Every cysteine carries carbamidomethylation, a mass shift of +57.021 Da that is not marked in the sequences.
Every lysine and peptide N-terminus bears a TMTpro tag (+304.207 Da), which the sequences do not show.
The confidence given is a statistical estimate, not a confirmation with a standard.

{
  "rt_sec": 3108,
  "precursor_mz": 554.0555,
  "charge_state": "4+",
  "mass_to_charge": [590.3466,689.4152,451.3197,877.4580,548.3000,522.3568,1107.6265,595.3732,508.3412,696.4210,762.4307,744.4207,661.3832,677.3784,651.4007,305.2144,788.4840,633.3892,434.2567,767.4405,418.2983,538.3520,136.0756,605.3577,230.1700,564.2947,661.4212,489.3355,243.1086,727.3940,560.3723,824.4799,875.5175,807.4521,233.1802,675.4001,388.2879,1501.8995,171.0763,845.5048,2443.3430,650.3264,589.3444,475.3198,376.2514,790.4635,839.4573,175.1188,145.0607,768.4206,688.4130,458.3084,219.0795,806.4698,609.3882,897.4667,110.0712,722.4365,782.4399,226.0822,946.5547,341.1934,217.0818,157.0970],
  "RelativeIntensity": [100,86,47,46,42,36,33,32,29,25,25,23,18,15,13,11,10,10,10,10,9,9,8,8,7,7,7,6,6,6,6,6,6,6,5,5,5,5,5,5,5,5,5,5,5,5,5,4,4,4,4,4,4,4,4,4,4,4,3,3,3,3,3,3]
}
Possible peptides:
1) IGDVVGSSGANQQTSGK (prob. 99%)
Molecular formula: C80[13C]14H159N23[15N]4O33
Monoisotopic mass: 2212.1945 Da
Precursor error: -0.7 ppm
Bond coverage: 11 of 16
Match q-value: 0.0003
Protein: Phospholipase A-2-activating protein (Plaa, P54319)
Observed mass: 2212.193 Da
Residues whose order the peaks leave open: S7-Q12
Annotation:
145.0607	int GS
157.0970	int VG
243.1086	int NQ
305.2144	whole tag
418.2983	b1
451.3197	y1
475.3198	b2
508.3412	y2
590.3466	b3
595.3732	y3
661.4212	a4
689.4152	b4
696.4210	y4
788.4840	b5
806.4698	y5-H2O
807.4521	y5-NH3
824.4799	y5
845.5048	b6

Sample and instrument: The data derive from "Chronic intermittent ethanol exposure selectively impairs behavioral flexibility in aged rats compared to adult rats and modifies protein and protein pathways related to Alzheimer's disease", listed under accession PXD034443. The specimen is from Rattus norvegicus. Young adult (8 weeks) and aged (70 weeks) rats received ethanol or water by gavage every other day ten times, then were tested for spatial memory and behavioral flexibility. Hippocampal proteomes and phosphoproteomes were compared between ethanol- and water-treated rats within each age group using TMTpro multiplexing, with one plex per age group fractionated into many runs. Sample details: material: hippocampus; time: aged (70 weeks old at start); tmt mix: ethanol gavage and water gavage rats; fraction: 17. The digestion used trypsin. These spectra were measured on Q Exactive HF.